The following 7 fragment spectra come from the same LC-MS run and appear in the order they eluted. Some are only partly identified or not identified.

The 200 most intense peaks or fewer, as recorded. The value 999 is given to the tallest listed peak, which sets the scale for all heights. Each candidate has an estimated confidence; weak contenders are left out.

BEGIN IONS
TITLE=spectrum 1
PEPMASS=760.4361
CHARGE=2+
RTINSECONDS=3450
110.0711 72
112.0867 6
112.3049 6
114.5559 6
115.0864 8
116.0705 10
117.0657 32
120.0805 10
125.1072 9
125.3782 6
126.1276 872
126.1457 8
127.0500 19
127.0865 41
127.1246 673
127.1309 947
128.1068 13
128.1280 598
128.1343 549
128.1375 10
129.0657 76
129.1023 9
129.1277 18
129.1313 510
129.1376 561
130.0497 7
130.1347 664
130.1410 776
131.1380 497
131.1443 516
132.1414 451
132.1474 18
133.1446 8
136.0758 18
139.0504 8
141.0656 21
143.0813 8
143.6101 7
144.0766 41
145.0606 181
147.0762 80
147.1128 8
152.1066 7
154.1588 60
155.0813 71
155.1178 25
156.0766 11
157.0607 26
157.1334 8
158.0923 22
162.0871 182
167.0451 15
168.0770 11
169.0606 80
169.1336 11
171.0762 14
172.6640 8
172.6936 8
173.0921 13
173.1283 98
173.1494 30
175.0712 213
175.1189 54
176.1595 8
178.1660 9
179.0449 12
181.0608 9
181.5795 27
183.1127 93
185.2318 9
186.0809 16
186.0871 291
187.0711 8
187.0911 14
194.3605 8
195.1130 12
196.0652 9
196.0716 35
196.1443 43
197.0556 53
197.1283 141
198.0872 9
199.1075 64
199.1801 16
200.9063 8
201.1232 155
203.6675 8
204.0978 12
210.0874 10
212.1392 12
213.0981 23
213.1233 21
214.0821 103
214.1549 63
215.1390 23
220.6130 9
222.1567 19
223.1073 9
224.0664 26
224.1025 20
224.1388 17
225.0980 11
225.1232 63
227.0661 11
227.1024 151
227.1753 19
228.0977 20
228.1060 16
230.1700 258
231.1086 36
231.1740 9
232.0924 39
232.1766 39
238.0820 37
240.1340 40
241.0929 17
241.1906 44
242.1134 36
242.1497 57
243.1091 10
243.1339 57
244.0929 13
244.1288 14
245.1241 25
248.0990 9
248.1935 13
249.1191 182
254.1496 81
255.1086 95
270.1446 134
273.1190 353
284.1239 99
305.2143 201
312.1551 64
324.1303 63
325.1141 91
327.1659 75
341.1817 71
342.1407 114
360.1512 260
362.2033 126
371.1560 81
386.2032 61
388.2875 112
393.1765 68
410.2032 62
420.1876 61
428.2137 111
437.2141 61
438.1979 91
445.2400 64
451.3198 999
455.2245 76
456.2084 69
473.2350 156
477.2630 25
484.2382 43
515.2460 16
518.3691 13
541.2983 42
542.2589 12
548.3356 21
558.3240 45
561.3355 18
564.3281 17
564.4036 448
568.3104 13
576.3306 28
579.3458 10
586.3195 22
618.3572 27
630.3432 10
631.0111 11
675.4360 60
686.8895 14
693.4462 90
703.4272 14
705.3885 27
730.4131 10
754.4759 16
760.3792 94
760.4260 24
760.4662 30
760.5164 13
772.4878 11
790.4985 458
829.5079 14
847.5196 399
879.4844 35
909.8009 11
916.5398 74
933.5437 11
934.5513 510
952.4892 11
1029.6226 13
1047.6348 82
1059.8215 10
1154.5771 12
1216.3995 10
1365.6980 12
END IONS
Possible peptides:
  LSSGQISGPEIK(+304.21) | near certain, 99%
Mods: a TMTpro tag on K12 | Calculated monoisotopic mass: 1518.8578 Da | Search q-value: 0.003 | From protein: AHNAK nucleoprotein (Ahnak, E9Q616) | Protein positions: 5286-5297 | Observed mass: 1518.858 Da
Ion assignments:
- y1, 451.32
- y2, 564.40
- y3, 693.45
- y4, 790.50
- y5, 847.52
- y6, 934.55
- y7, 1047.63
- b2, 201.12
- b5, 473.24
- b6, 586.32
- y3-H2O, 675.44
- y4-H2O, 772.49
- y5-H2O, 829.51
- y6-H2O, 916.54
- y7-H2O, 1029.62
- y8-H2O 2+, 579.35
- b2-H2O, 183.11
- b3-H2O, 270.14
- b4-H2O, 327.17
- b5-H2O, 455.22
- b5-NH3, 456.21
- b6-H2O, 568.31
- a2, 173.13
- a5, 445.24
- a6, 558.32
- int(SG-CO), 117.07
- int(SG-H2O), 127.05
- int(GP-CO), 127.09
- int(SG), 145.06
- int(SS-CO), 147.08
- int(GP), 155.08
- int(SS-H2O), 157.06
- int(GQ-CO), 158.09
- int(SS), 175.07
- int(GQ), 186.09
- int(PE-CO), 199.11
- int(SSG-H2O), 214.08
- int(QI-CO), 214.15
- int(EI-CO), 215.14
- int(SGP-H2O), 224.10
- int(EI-H2O), 225.12
- int(PE), 227.10
- int(SSG), 232.09
- int(SGP), 242.11
- int(QI), 242.15
- int(EI), 243.13
- int(SGQ-H2O), 255.11
- int(SGQ), 273.12
- int(GPE), 284.12
- int(SSGQ), 360.15
- int(SGPE), 371.16
- int(SGQI), 386.20
- intact tag, 305.21
- reporter, 126.13
- reporter, 127.12
- reporter, 127.13
- reporter, 128.13
- reporter, 128.13
- reporter, 128.14
- reporter, 129.13
- reporter, 129.13
- reporter, 129.14
- reporter, 130.13
- reporter, 130.14
- reporter, 131.14
- reporter, 131.14
- reporter, 132.14
- reporter, 132.15
- reporter, 133.14
- int(GQ) isotope, 187.09
- int(PE) isotope, 228.11

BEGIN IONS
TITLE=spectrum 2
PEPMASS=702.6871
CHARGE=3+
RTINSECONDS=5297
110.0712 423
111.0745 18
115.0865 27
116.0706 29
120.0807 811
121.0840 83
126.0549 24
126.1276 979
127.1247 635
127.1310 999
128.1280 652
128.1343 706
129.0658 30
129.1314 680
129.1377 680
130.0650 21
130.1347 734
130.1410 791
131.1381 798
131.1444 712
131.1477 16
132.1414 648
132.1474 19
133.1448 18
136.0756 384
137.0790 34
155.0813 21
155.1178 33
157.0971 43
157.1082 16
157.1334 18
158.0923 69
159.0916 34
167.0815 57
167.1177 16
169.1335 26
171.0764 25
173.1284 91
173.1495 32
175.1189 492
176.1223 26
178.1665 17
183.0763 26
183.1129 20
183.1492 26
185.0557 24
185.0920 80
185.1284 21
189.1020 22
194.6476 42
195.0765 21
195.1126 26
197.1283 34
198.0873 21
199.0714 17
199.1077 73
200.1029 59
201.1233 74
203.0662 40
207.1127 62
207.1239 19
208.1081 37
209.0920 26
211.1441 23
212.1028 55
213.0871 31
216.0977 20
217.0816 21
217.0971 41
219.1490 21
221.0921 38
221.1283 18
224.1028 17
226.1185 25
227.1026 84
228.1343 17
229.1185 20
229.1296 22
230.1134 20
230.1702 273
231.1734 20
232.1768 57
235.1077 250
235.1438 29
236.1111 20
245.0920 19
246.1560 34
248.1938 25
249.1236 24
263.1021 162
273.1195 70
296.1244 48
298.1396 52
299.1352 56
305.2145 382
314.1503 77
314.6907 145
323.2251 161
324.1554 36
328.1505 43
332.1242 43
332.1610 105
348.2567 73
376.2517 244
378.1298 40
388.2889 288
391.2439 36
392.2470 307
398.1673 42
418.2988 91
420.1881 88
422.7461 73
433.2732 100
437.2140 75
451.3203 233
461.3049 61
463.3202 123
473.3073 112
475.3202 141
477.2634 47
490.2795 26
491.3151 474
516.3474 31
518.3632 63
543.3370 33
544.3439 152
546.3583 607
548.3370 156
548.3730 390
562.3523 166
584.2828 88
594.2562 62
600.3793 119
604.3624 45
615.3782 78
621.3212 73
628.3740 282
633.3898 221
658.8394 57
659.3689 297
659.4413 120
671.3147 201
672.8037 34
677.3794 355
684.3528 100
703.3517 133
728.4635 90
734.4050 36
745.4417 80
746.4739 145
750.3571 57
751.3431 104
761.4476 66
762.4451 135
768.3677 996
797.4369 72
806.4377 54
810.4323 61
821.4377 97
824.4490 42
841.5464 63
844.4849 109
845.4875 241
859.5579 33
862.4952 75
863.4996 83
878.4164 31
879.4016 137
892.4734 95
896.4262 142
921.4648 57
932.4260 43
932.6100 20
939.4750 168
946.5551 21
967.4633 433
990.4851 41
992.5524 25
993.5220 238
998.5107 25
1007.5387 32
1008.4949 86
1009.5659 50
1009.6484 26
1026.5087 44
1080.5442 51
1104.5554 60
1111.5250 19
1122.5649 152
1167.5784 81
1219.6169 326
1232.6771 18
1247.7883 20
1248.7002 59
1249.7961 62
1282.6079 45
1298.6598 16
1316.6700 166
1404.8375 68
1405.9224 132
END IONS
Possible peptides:
  EK(+304.21)DFDSLAQPSFFDR | near certain, 99%
Mods: a TMTpro tag on K2 | Calculated monoisotopic mass: 2105.0390 Da | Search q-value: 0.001 | From protein: Collagen alpha-2(VI) chain (Col6a2, Q02788) | Protein positions: 1014-1028 | Observed mass: 2105.039 Da
Ion assignments:
- y1, 175.12
- y3, 437.21
- y4, 584.28
- y5, 671.31
- y6, 768.37
- y7, 896.43
- y8, 967.46
- y9, 1080.54
- y10, 1167.58
- y11, 1282.61
- b2, 562.35
- b3, 677.38
- b4, 824.45
- b5, 939.48
- b6, 1026.51
- y1-H2O, 157.11
- y1-NH3, 158.09
- y2-NH3, 273.12
- y3-NH3, 420.19
- y6-H2O, 750.36
- y6-NH3, 751.34
- y7-H2O, 878.42
- y7-NH3, 879.40
- b2-H2O, 544.34
- b3-H2O, 659.37
- b4-H2O, 806.44
- b5-H2O, 921.46
- b6-H2O, 1008.49
- b7-NH3, 1122.56
- a6, 998.51
- int(PSF-H2O), 314.15
- int(PSF), 332.16
- int(DFD), 378.13
- int(PSFFD), 594.26
- int(K(+304.21)DFD), 810.43
- F immonium, 120.08
- intact tag, 305.21
- reporter, 126.13
- reporter, 127.12
- reporter, 127.13
- reporter, 128.13
- reporter, 128.13
- reporter, 129.13
- reporter, 129.14
- reporter, 130.13
- reporter, 130.14
- reporter, 131.14
- reporter, 131.14
- reporter, 131.15
- reporter, 132.14
- reporter, 132.15
- reporter, 133.14
- F immonium isotope, 121.08
- y1 isotope, 176.12

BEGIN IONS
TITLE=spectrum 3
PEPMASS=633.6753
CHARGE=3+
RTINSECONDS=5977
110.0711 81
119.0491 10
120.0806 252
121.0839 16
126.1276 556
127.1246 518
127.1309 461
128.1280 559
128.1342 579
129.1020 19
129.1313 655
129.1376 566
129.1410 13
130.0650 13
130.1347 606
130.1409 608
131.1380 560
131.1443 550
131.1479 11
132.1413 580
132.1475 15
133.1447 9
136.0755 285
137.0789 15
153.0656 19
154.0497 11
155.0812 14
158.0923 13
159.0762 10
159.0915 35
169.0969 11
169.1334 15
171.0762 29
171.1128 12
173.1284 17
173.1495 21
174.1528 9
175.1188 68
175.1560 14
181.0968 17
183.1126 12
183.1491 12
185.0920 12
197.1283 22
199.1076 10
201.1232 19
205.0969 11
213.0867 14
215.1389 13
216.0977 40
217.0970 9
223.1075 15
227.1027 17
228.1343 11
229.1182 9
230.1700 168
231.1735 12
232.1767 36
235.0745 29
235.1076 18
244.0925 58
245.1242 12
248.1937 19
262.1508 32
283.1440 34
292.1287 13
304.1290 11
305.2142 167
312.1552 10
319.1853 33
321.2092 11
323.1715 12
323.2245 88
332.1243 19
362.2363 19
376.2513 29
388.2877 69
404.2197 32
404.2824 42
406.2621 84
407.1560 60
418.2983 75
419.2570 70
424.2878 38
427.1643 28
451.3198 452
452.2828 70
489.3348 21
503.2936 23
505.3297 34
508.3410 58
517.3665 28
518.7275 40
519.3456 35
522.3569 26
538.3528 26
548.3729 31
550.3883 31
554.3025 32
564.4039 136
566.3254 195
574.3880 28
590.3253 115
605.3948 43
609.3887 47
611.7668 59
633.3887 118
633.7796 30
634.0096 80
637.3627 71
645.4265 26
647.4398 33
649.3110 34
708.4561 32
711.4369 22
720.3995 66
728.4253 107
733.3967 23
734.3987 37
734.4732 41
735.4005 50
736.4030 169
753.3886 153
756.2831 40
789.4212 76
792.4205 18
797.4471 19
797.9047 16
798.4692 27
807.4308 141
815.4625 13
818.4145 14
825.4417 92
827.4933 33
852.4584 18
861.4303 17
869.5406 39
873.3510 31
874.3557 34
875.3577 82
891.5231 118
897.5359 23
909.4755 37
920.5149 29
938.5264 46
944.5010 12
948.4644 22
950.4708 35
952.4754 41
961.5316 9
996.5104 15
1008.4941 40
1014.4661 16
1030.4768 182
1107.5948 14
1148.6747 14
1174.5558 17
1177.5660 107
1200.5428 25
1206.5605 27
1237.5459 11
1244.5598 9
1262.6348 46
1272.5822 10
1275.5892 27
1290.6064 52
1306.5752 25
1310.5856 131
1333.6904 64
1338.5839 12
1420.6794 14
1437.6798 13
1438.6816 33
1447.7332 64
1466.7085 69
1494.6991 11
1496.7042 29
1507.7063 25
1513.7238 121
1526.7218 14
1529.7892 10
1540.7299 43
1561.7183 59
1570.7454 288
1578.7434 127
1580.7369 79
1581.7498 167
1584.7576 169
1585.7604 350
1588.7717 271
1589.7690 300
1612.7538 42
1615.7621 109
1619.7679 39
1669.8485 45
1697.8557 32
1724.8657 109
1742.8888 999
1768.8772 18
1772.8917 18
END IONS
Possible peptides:
  (+304.21)-FNPETDFLTGK(+304.21) and a sodium ion in place of a proton (+21.982 Da), position not fixed by the fragments | very likely, 90%
From protein: Aconitate hydratase, mitochondrial (Aco2, Q99KI0) | Protein positions: 507-517 | Observed mass: 1898.004 Da
Ion assignments:
- y1, 451.32
- y2, 508.34
- y3, 609.39
- y5, 869.54
- y7, 1107.59
- y7 2+, 554.30
- y9, 1333.69
- y10, 1447.73
- b1, 452.28
- b2, 566.33
- b4, 792.42
- b6, 1030.48
- a1, 424.29
- F immonium, 120.08
- intact tag, 305.21
- reporter, 126.13
- reporter, 127.12
- reporter, 127.13
- reporter, 128.13
- reporter, 128.13
- reporter, 129.13
- reporter, 129.14
- reporter, 129.14
- reporter, 130.13
- reporter, 130.14
- reporter, 131.14
- reporter, 131.14
- reporter, 131.15
- reporter, 132.14
- reporter, 132.15
- reporter, 133.14
- F immonium isotope, 121.08

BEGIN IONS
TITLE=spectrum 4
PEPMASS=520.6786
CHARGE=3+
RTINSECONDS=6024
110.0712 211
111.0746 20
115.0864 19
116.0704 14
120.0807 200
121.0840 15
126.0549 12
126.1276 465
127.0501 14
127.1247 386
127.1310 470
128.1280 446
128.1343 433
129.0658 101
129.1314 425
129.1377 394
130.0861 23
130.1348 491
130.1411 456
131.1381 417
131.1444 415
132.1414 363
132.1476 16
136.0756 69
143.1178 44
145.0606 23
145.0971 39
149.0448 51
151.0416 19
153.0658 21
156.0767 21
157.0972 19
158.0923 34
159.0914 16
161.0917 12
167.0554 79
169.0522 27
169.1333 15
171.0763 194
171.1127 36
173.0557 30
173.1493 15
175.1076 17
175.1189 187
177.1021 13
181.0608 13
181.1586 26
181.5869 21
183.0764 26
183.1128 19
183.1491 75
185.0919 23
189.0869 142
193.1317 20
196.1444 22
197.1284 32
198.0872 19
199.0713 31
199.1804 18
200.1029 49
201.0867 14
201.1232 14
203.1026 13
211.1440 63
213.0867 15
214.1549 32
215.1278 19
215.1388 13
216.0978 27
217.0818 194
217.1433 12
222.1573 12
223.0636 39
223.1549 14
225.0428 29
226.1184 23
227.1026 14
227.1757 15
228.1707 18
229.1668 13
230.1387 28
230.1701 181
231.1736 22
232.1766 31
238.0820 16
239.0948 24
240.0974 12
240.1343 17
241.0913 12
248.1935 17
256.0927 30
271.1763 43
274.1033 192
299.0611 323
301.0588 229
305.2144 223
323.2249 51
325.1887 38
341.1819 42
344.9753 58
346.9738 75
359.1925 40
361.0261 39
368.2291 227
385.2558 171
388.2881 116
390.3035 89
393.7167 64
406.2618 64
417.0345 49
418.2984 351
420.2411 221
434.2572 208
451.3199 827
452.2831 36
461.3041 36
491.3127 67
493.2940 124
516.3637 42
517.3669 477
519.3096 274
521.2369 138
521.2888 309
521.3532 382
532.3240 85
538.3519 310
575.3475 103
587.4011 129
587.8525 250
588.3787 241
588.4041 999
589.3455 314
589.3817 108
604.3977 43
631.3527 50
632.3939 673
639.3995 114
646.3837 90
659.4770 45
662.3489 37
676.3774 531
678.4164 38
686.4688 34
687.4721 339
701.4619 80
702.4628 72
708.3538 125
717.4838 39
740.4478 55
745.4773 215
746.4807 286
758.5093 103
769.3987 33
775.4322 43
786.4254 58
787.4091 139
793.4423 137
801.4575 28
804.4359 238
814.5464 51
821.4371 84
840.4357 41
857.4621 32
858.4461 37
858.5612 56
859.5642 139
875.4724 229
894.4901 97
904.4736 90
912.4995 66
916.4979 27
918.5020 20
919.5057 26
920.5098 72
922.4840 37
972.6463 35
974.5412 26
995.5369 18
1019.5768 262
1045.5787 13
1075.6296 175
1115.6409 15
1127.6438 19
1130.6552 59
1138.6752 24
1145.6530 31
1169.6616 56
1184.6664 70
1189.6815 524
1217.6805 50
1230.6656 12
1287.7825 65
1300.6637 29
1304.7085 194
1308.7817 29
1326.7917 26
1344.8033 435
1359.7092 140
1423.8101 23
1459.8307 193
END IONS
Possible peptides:
  (+304.21)-DVLILLHK(+304.21) selected as M+1 | near certain, 99%
Mods: a TMTpro tag on the N-terminus and a TMTpro tag on K8 | Calculated monoisotopic mass: 1558.0103 Da | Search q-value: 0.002 | From protein: Nucleolar pre-ribosomal-associated protein 1 (Urb1, Q571H0) | Protein positions: 1976-1983 | Observed mass: 1559.014 Da (M+1 peak)
Ion assignments:
- y1, 451.32
- y2, 588.38
- y3, 701.46
- y4, 814.55
- b1, 420.24
- b3, 632.39
- b4, 745.48
- b5, 858.56
- a2, 491.31
- a3, 604.40
- a4, 717.48
- H immonium, 110.07
- intact tag, 305.21
- reporter, 126.13
- reporter, 127.12
- reporter, 127.13
- reporter, 128.13
- reporter, 128.13
- reporter, 129.13
- reporter, 129.14
- reporter, 130.13
- reporter, 130.14
- reporter, 131.14
- reporter, 131.14
- reporter, 132.14
- reporter, 132.15
- H immonium isotope, 111.07
- y2 isotope, 589.38
- y3 isotope, 702.46
- b4 isotope, 746.48
- b5 isotope, 859.56

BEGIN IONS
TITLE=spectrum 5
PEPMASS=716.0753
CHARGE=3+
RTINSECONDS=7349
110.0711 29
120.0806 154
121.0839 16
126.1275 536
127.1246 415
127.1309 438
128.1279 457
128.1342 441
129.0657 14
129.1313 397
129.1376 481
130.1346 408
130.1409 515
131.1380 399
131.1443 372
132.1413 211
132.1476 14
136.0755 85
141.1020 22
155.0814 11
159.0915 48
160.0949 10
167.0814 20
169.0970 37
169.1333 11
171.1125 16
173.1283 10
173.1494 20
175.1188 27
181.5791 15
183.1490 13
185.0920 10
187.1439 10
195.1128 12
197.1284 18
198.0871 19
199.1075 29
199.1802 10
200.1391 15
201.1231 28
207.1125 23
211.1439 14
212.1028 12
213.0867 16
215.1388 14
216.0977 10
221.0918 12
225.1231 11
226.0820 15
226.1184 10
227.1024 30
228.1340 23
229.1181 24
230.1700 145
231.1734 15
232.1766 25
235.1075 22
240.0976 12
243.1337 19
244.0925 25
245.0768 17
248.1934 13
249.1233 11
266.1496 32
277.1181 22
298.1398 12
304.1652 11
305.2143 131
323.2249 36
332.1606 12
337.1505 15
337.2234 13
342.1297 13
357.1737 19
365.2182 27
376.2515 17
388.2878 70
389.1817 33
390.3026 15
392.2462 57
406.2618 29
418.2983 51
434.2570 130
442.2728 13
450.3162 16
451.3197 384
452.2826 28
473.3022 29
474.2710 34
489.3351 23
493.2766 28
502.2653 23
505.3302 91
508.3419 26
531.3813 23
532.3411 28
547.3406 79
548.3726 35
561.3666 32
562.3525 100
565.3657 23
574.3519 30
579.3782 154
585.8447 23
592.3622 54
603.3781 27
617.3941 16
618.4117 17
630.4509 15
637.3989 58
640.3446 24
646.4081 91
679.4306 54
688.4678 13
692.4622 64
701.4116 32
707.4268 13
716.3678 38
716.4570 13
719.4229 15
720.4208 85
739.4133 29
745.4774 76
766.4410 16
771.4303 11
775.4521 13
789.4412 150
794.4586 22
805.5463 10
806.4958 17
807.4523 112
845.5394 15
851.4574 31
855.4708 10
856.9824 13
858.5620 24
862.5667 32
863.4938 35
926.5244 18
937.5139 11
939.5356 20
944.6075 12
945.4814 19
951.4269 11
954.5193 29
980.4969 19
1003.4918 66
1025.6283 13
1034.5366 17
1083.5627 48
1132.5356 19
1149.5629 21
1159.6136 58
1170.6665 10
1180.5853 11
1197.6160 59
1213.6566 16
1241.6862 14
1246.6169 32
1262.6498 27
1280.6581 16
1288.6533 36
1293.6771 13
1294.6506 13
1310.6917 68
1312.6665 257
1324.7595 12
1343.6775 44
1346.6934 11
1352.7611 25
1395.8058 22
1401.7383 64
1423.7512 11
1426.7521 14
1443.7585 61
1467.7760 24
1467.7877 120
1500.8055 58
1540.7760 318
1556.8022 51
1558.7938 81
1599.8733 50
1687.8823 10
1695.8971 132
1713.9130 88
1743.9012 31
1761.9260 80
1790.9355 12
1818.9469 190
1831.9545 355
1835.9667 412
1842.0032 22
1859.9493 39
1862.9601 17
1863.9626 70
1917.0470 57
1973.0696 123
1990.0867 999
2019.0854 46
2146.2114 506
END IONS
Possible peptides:
  (+304.21)-EIVVLETLEDIDK(+304.21) with a sodium ion in place of a proton (+21.982 Da) (unlocalised) | very likely, 90%
From protein: Reticulocalbin-1 (Rcn1, Q05186) | Protein positions: 199-211 | Observed mass: 2145.204 Da
Ion assignments:
- y1, 451.32
- y3, 679.43
- y4, 794.46
- y5, 945.48
- y7, 1159.61
- y8, 1288.65
- y9, 1401.74
- y10, 1500.81
- y11, 1599.87
- y12 2+, 856.98
- b1, 434.26
- b2, 547.34
- b3, 646.41
- b4, 745.48
- b5, 858.56
- b9, 1352.76
- b10, 1467.79
- b12, 1695.90
- a1, 406.26
- a3, 618.41
- a9, 1324.76
- parent, 2146.21
- intact tag, 305.21
- reporter, 126.13
- reporter, 127.12
- reporter, 127.13
- reporter, 128.13
- reporter, 128.13
- reporter, 129.13
- reporter, 129.14
- reporter, 130.13
- reporter, 130.14
- reporter, 131.14
- reporter, 131.14
- reporter, 132.14
- reporter, 132.15

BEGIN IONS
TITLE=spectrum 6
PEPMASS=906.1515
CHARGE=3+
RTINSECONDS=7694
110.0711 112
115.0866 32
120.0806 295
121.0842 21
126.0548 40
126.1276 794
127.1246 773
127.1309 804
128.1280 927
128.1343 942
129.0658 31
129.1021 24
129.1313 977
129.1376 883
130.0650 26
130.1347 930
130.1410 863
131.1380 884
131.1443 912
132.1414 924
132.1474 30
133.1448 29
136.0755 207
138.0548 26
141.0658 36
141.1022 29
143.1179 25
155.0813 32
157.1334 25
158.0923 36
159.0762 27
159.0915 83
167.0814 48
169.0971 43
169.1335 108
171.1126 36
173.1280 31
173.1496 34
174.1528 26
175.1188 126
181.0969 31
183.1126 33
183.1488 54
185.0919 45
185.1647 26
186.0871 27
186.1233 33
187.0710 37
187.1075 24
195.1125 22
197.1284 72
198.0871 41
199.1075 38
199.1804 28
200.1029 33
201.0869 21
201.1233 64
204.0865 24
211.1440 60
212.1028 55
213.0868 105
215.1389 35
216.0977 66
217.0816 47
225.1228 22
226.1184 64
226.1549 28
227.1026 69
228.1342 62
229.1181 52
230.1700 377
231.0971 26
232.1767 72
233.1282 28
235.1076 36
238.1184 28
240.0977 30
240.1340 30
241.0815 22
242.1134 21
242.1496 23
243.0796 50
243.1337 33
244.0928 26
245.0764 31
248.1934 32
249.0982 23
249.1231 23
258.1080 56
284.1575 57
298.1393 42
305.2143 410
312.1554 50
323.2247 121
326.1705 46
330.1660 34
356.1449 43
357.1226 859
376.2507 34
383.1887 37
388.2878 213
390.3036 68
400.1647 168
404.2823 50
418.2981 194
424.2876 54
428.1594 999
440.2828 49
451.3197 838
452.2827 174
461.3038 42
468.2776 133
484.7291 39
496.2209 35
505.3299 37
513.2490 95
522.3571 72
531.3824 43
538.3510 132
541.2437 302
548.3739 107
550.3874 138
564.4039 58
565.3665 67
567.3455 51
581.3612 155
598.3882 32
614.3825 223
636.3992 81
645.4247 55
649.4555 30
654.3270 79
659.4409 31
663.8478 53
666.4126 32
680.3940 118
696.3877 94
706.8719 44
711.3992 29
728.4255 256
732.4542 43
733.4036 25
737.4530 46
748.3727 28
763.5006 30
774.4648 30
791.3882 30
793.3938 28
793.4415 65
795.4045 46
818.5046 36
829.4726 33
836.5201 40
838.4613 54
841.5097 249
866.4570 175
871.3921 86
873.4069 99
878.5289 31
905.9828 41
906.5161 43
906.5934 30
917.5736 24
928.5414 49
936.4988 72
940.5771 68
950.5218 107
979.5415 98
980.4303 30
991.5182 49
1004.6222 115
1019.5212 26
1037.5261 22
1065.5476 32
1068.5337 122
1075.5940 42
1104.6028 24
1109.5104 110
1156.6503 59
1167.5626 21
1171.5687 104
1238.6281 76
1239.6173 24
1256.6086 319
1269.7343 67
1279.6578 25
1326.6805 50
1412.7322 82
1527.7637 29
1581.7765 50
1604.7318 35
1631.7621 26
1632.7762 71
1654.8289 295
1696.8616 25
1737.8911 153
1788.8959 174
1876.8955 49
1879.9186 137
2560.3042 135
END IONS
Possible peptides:
  (+304.21)-FLDGELPLDSFIDVYQSK(+304.21) plus a sodium ion in place of a proton (+21.982 Da), site not determined | very likely, 90%
From protein: Vacuolar protein sorting-associated protein 37B (Vps37b, Q8R0J7) | Protein positions: 128-145 | Observed mass: 2715.433 Da
Ion assignments:
- y1, 451.32
- y2, 538.35
- y3, 666.41
- y4, 829.47
- y5, 928.54
- y6, 1065.55
- y9, 1412.73
- y9 2+, 706.87
- y10, 1527.76
- y12, 1737.89
- b1, 452.28
- b2, 565.37
- b3, 680.39
- b5, 866.46
- b6, 979.54
- b13, 1788.90
- a1, 424.29
- a5, 838.46
- int(PLD), 326.17
- F immonium, 120.08
- Y immonium, 136.08
- intact tag, 305.21
- reporter, 126.13
- reporter, 127.12
- reporter, 127.13
- reporter, 128.13
- reporter, 128.13
- reporter, 129.13
- reporter, 129.14
- reporter, 130.13
- reporter, 130.14
- reporter, 131.14
- reporter, 131.14
- reporter, 132.14
- reporter, 132.15
- reporter, 133.14
- F immonium isotope, 121.08

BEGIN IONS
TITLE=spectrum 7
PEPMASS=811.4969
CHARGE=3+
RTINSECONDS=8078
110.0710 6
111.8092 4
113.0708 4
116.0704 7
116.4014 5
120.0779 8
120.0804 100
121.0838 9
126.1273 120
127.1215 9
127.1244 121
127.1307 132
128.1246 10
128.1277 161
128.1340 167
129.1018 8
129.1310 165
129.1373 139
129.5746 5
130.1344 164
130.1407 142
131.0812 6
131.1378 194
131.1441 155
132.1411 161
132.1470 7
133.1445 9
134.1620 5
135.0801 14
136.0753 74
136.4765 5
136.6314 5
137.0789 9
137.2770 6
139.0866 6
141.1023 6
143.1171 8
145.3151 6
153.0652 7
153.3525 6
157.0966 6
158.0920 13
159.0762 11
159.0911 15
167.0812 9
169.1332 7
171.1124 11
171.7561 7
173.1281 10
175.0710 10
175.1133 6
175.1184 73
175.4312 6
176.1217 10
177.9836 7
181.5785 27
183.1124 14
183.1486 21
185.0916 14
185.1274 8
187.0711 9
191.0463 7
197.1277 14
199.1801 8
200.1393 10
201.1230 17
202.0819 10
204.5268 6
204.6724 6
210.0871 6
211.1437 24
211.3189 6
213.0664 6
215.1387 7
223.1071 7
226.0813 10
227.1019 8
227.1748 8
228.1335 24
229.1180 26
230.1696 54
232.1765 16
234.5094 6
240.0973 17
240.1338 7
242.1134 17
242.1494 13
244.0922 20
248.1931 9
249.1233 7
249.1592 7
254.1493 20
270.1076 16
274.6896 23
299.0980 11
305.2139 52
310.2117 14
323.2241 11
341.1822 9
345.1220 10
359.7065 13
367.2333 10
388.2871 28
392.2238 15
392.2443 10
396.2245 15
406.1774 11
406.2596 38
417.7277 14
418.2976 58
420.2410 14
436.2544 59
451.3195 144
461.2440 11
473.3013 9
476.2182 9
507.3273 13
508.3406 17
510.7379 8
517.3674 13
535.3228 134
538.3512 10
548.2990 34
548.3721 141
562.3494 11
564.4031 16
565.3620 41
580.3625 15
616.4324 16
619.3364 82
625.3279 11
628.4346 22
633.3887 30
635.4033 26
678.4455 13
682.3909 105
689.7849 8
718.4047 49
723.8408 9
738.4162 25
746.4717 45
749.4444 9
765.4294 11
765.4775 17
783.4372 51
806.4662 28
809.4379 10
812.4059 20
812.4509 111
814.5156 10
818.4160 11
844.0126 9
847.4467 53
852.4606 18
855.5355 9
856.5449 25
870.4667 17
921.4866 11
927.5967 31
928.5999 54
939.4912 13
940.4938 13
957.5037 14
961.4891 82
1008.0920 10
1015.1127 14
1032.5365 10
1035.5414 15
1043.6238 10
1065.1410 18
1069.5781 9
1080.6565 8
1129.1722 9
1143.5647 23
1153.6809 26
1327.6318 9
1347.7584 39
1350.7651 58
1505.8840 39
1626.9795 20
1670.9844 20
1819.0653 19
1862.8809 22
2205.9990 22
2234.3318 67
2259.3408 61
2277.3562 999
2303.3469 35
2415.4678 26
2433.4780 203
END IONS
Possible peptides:
  (+304.21)-TINIPLLTVVDLAQLTLLR and a sodium ion in place of a proton (+21.982 Da), position not fixed by the fragments | toss-up, 40%
  something unlisted | toss-up, 60%
Observed mass: 2431.469 Da
Ion assignments:
- y1, 175.12
- y7, 814.52
- y8, 927.60
- y15 2+, 844.01
- b1, 406.26
- b3, 633.39
- b4, 746.47
- b11, 1505.88
- y1-NH3, 158.09
- intact tag, 305.21
- reporter, 126.13
- reporter, 127.12
- reporter, 127.12
- reporter, 127.13
- reporter, 128.12
- reporter, 128.13
- reporter, 128.13
- reporter, 129.13
- reporter, 129.14
- reporter, 130.13
- reporter, 130.14
- reporter, 131.14
- reporter, 131.14
- reporter, 132.14
- reporter, 132.15
- reporter, 133.14
- y1 isotope, 176.12

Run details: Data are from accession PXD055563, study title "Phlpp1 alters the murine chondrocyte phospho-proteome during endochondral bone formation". The sample material stems from Mus musculus. Experimental condition: material: chondrocytes; extract: total protein (unenriched); fraction: 08. Proteins were proteolysed with trypsin. For these measurements the instrument was Orbitrap Fusion Lumos.